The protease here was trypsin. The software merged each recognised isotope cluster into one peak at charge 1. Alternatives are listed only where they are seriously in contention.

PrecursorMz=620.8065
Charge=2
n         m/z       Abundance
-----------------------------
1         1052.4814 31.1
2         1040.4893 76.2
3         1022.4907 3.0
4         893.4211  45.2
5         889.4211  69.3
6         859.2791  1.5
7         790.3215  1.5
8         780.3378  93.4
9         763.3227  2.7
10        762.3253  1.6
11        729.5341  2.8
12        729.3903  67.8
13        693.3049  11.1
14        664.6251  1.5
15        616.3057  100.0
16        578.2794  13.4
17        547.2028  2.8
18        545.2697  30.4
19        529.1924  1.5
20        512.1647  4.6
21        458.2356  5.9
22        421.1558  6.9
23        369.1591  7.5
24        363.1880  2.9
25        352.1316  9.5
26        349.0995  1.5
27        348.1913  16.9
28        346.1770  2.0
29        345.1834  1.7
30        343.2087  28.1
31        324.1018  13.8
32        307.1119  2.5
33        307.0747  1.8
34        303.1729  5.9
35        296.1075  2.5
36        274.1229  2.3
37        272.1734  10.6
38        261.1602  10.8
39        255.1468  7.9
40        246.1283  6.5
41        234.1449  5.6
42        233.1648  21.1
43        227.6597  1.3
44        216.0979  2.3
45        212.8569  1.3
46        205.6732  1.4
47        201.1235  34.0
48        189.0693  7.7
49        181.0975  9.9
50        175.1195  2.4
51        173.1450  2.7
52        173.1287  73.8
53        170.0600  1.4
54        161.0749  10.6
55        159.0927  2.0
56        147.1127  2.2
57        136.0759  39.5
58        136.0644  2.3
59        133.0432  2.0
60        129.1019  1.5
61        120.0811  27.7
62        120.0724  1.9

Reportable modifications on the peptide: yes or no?
Negative.

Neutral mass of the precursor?
M = (m/z − 1.00728) × 2 = 1239.598 Da.

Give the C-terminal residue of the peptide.
K, that is, lysine.

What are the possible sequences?
  SIFLSDSQESK (prob. 0.99)

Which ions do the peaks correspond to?
120.08  F immonium
129.10  y1-H2O
147.11  y1
173.13  a2
201.12  b2
216.10  int(SQ)
233.16  int(IF-CO)
234.14  y2
261.16  int(IF)
348.19  b3
363.19  y3
578.28  y5
693.30  y6
762.33  y7-H2O
780.34  y7
893.42  y8
1040.49  y9

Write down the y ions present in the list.
y1, y2, y3, y5, y6, y7, y8 and y9.

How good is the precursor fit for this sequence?
The theoretical value, m/z 620.8064, yields a relative error of +0.1 ppm.

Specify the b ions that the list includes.
b2 and b3.